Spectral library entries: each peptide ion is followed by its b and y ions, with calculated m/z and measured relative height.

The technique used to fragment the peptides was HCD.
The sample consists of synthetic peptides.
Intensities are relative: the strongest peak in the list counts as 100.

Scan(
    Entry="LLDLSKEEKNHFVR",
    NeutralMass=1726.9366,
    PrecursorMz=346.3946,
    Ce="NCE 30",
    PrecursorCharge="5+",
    masses=np.array([175.1190, 227.1754, 274.1874, 279.6610, 336.6824, 342.2024, 396.2158, 400.7299, 421.2558, 425.2264, 462.9211, 465.2512, 501.2634, 529.7725, 558.3147, 593.8200, 637.3360, 672.3576, 800.4526, 929.4952, 1058.5377]),
    heights=np.array([100, 10, 48, 33, 14, 9, 12, 16, 84, 32, 23, 15, 35, 42, 57, 35, 91, 51, 20, 18, 22]),
    annotation=["y1", "b2", "y2", "y4(2+)", "y5(2+)", "b3", "y9(3+)", "y6(2+)", "y3", "y10(3+)", "y11(3+)", "y7(2+)", "y12(3+)", "y8(2+)", "y4", "y9(2+)", "y10(2+)", "y5", "y6", "y7", "y8"]
)

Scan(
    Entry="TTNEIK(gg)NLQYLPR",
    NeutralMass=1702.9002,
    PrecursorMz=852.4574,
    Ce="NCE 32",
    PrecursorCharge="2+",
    masses=np.array([175.1190, 203.1026, 272.1717, 317.1456, 385.2558, 446.1881, 548.3191, 559.2722, 573.3250, 629.8669, 676.3777, 694.3882, 751.4097, 789.4617, 801.4101, 801.9335, 903.5047, 915.4531, 1028.5371, 1145.6426, 1156.5957, 1258.7267, 1387.7692, 1501.8121]),
    heights=np.array([6, 8, 69, 7, 29, 37, 28, 7, 4, 5, 38, 4, 4, 32, 4, 1, 85, 2, 2, 100, 6, 34, 18, 10]),
    annotation=["y1", "b2", "y2", "b3", "y3", "b4", "y4", "b5", "y8(2+)", "y9(2+)", "y5", "y10(2+)", "y11(2+)", "y6", "b6", "y12(2+)", "y7", "b7", "b8", "y8", "b9", "y9", "y10", "y11"]
)

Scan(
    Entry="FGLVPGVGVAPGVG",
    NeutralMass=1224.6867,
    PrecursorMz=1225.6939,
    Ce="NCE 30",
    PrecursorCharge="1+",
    masses=np.array([205.0972, 318.1812, 329.1819, 400.2191, 417.2496, 571.3239, 670.3923, 727.4138, 809.4516, 826.4822, 897.5193]),
    heights=np.array([6, 34, 44, 32, 13, 25, 15, 25, 100, 17, 28]),
    annotation=["b2", "b3", "y4", "y5", "b4", "b6", "b7", "b8", "y10", "b9", "b10"]
)